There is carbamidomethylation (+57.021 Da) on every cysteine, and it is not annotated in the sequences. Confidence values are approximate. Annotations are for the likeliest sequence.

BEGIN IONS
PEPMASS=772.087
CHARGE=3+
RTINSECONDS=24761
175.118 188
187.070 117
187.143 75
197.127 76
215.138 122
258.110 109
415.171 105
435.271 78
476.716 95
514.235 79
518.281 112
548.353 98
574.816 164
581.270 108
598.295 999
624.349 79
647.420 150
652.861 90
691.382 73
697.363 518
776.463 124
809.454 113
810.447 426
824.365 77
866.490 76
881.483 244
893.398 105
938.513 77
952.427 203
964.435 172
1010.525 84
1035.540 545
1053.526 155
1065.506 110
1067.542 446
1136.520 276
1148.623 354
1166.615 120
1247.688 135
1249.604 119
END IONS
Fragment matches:
* 598.30 = y4
* 1035.54 = b10
* 697.36 = y5
* 1067.54 = y9
* 810.45 = y6
* 1148.62 = b11
* 881.48 = y7
* 175.12 = y1
* 574.82 = b11(2+)
* 647.42 = b6
* 1247.69 = b12
* 776.46 = b7
* 1166.62 = y10
* 187.07 = internal-GE
* 581.27 = y4-17
* 548.35 = b5
* 652.86 = b13(2+)
* 1010.53 = y8
* 624.35 = b12(2+)
* 435.27 = b4
* 197.13 = internal-VP
Hits:
1. ALLHLVESGDLVGEALVPYYR: 0.99
PTMs: none
Chemical formula: C107H168N26O31
Monoisotopic mass: 2313.2369 Da
Share of listed intensity explained: 70%
Bonds covered: 13 of 20
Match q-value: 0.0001
Measured neutral mass: 2313.239 Da
Order not fixed by the main ion series: A1-H4, S8-D10, P18-Y20
Probably mixed in: NYHVFYQILTAADDQMKEK, charge 3, m/z 772.04; its peaks: b3 415.17, b4 514.24, b6 824.37, y7 893.40, b7 952.43, y8 964.44, b8 1065.51, y10 1136.52, y11 1249.60

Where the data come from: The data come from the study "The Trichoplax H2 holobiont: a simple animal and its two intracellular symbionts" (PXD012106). Taxon: Trichoplax sp. H2. Cleaved with trypsin. Mass spectrometer Q Exactive, fragmentation HCD.